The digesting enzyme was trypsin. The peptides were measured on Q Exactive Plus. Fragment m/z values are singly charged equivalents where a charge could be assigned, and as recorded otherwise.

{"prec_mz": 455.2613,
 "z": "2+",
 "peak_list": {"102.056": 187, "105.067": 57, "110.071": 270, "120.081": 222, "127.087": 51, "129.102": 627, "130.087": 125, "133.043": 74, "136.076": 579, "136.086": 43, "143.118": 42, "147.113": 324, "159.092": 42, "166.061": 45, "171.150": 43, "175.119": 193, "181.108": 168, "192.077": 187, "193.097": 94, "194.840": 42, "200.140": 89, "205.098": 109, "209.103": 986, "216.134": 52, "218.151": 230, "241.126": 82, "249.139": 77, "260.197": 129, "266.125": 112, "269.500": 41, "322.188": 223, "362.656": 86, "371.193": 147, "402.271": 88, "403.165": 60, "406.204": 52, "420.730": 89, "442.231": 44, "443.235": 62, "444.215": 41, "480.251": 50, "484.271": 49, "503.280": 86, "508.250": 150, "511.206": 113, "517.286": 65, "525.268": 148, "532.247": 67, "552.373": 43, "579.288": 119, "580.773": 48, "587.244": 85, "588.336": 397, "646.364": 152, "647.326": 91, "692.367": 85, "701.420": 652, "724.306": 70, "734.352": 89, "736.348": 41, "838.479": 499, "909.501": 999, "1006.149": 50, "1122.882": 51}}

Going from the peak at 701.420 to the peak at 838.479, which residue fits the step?
Gap of 137.059 observed, consistent with residue mass 137.059 for histidine (H).

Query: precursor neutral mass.
Neutral mass = 2 × (m/z − 1.00728) = 908.508 Da.

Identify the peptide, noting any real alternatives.
  AHIADALAK	near certain

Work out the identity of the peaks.
110.071 H immonium; 129.102 y1-H2O; 130.087 y1-NH3; 147.113 y1; 181.108 a2; 200.140 y2-H2O; 209.103 b2; 218.151 y2; 322.188 b3; 371.193 int IADA; 402.271 y4; 508.250 b5; 579.288 b6; 588.336 y6; 692.367 b7; 701.420 y7; 838.479 y8